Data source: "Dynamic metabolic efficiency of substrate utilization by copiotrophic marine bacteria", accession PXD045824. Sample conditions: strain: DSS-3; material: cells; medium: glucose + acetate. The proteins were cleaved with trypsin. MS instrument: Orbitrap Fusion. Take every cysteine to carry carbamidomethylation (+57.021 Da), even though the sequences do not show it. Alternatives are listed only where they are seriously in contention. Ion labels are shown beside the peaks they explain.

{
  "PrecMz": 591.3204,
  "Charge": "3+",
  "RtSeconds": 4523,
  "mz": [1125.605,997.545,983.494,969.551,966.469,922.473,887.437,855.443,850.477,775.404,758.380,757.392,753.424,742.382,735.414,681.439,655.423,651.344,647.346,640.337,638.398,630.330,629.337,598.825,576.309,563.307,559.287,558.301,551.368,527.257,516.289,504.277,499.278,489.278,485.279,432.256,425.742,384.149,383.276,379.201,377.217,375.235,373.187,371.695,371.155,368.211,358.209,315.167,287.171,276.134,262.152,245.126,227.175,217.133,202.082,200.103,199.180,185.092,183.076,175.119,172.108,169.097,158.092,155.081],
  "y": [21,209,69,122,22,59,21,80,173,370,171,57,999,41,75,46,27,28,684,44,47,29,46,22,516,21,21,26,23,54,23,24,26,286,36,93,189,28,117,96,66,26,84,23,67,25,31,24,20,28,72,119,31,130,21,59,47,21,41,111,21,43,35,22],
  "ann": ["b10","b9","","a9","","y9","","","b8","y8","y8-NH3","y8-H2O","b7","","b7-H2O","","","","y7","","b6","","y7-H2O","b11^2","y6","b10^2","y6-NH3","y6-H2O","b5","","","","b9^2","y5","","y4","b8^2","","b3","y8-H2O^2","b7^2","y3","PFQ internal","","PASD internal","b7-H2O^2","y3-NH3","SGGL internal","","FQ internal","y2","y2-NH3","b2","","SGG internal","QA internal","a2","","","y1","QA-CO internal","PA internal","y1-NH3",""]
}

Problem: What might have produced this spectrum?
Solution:
#1 ILRPASDPFQASGGLSR | 99%

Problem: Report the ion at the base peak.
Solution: For m/z 753.424, the assignment is b7: the first 7 residues (ILRPASD), charge 1+.

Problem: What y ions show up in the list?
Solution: y1, y2, y3, y4, y5, y6, y7, y8 and y9.